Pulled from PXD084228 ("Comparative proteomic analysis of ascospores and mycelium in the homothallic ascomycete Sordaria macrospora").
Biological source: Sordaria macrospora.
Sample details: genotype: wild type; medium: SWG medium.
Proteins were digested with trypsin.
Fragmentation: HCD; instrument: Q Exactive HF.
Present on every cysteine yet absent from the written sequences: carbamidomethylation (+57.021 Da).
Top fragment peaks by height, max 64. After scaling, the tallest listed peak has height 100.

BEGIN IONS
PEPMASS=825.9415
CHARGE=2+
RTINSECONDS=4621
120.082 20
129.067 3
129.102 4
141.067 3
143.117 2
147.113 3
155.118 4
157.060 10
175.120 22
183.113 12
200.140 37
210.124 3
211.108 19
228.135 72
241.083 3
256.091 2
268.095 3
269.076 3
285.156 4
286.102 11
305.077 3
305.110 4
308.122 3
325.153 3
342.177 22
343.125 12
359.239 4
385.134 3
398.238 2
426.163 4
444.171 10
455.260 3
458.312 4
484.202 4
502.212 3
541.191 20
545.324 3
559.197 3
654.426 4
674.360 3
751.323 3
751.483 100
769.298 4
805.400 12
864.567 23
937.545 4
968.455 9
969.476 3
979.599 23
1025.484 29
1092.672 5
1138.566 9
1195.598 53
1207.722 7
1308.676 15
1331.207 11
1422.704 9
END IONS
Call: [Formyl]-QEGTDLDLPPVVLAR
Conf.: 90%
Mods: formylation on the N-terminus; Monoisotopic mass: 1649.8625 Da; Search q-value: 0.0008; Species: Sordaria macrospora; Measured neutral mass: 1649.868 Da
Peak assignments:
a1+	129.067
b1+	157.060
y1+	175.120
b2-H2O+	268.095
b2-NH3+	269.076
b2+	286.102
b3+	343.125
y3+	359.239
b4-H2O+	426.163
b4+	444.171
y4+	458.312
b5-H2O+	541.191
b5+	559.197
y6+	654.426
y7+	751.483
b7-H2O+	769.298
y8+	864.567
y9+	979.599
y10+	1092.672
y11+	1207.722